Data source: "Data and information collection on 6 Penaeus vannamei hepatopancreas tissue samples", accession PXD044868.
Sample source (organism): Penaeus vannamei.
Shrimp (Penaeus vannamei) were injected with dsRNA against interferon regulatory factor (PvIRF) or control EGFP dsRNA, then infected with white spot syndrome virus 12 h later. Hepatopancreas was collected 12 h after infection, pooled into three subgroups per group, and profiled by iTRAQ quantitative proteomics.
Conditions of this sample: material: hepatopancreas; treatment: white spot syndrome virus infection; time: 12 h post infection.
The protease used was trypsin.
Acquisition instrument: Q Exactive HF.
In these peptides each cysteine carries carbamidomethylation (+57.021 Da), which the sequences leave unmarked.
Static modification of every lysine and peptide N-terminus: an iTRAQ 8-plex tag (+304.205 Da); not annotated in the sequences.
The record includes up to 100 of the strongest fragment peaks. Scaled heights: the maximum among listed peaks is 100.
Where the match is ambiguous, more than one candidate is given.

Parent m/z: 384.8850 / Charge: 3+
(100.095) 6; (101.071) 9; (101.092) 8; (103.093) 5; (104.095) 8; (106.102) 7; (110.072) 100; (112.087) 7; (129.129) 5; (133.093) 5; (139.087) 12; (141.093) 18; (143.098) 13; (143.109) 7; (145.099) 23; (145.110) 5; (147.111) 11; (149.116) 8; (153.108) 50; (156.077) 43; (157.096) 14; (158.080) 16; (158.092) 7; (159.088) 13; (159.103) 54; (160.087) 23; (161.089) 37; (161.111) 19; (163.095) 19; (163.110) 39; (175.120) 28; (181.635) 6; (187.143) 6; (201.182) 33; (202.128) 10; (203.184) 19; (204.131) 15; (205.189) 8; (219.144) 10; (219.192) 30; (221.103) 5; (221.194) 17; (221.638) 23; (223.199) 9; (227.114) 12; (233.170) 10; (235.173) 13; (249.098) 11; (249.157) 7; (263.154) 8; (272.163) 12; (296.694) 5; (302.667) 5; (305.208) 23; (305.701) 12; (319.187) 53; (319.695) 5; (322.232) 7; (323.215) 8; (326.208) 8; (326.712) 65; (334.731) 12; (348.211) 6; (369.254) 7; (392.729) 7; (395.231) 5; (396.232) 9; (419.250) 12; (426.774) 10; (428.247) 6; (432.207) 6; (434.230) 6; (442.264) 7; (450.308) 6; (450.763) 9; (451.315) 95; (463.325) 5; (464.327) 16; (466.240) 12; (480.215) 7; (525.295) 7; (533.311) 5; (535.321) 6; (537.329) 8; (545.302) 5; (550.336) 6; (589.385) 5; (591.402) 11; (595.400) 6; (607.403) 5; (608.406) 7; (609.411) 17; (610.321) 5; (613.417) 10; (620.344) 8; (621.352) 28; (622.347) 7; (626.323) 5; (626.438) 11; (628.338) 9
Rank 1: HTIQAAAH
P(correct): 55%
Measured neutral mass: 1151.633 Da
Assigned peaks: y1 at 156.077, y2 at 227.114, y6 at 610.321, b1 at 442.264, b1^2 at 221.638, b2^2 at 272.163, b4^2 at 392.729, b5^2 at 428.247, y5-NH3 at 480.215, b2-H2O at 525.295, b2-H2O^2 at 263.154, b3-H2O^2 at 319.695, b5-H2O^2 at 419.250, imm Q at 101.071, imm H at 110.072, tag ion at 305.208